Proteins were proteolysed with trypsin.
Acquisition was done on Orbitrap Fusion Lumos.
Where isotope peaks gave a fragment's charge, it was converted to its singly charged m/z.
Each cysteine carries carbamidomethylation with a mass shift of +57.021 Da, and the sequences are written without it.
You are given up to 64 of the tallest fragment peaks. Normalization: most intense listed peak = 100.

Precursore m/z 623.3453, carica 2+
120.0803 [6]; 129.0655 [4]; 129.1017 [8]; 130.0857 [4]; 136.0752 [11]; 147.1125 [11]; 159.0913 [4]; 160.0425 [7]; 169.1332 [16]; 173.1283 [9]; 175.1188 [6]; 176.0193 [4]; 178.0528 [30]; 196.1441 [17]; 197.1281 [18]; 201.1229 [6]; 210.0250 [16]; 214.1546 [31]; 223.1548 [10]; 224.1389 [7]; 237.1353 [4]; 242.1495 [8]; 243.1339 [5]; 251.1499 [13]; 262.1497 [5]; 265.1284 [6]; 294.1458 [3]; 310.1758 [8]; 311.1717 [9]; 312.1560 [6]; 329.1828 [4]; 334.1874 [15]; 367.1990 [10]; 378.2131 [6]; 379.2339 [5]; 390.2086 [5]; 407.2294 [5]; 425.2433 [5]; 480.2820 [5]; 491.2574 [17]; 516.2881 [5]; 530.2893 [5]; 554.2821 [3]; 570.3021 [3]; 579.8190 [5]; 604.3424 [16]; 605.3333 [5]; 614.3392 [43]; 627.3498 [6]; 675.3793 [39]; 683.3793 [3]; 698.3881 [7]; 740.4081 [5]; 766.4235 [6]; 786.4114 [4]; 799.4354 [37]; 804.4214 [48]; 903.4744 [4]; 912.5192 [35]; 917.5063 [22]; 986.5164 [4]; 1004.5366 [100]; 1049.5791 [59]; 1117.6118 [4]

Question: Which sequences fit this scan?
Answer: QISLEALTQSR (99%)

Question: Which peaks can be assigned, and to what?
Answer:
y9: 1004.5366
y7: 804.4214
p-H2O++: 614.3392
y6: 675.3793
a2: 214.1546
y8: 917.5063
y4: 491.2574
y5: 604.3424
b3-H2O: 311.1717
internal-IS-CO: 173.1283
b2: 242.1495
b2-H2O: 224.1389
internal-IS: 201.1229
y1: 175.1188
b3-NH3: 312.1560
y2: 262.1497
y3: 390.2086
internal-LE: 243.1339
b4-NH3: 425.2433
y10: 1117.6118
y7-H2O: 786.4114
b3: 329.1828
y9-H2O: 986.5164
b5-NH3: 554.2821

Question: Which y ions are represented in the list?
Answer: y1, y2, y3, y4, y5, y6, y7, y8, y9 and y10.